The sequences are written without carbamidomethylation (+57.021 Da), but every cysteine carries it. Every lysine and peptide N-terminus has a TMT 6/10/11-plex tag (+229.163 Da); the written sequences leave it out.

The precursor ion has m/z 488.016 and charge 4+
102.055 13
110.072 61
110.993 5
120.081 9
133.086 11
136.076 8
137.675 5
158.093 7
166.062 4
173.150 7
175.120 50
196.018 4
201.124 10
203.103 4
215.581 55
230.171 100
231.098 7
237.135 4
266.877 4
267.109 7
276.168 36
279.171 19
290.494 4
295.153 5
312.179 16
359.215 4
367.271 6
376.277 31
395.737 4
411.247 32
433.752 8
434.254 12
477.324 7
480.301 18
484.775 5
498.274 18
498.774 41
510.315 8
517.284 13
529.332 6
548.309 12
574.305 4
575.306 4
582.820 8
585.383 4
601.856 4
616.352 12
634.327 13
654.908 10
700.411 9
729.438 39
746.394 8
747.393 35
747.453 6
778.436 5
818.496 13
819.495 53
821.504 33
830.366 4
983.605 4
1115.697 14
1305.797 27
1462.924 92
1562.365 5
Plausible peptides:
  TGEVLHEVSNGSVVHR [0.99]
Modifications: only the fixed ones
Formula: C80[13C]4H138N25[15N]O27
Explained intensity: 35%
Backbone bonds with an ion: 9 of 15
From protein: Zinc finger MYM-type protein 3 (ZMYM3, Q14202)
Protein's organism: Homo sapiens
Neutral mass: 1948.035 Da
What each peak is:
  175.120 y1
  312.179 y2
  411.247 y3
  510.315 y4
  517.284 b3
  616.352 b4
  729.438 b5
  433.752 b6++
  498.274 b7++
  158.093 y1-NH3
  295.153 y2-NH3
  102.055 immonium E
  110.072 immonium H
  230.171 whole tag

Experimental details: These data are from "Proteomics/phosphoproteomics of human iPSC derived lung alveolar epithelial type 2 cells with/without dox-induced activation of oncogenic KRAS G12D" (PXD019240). The origin of the sample is Homo sapiens. Tryptic digestion, TMT 10-plex labelling of eight samples, pooling, basic reversed-phase HPLC into 12 fractions; each fraction analysed directly for proteome and after phosphopeptide enrichment; HCD on Q Exactive HF-X; MaxQuant/Andromeda peak lists. Experimental condition: strain: iPSC line with NKX2-1 GFP and SFTPC tdTomato reporters; material: iPSC-derived alveolar epithelial type 2 cells; genotype: doxycycline-inducible KRAS G12D in AAVS1; extract: whole proteome; tmt mix: doxycycline vs vehicle. The digestion used trypsin. The experiment used Q Exactive HF-X as its mass spectrometer. Multiply charged fragments may be listed at their singly charged m/z, since the data were charge-deconvoluted.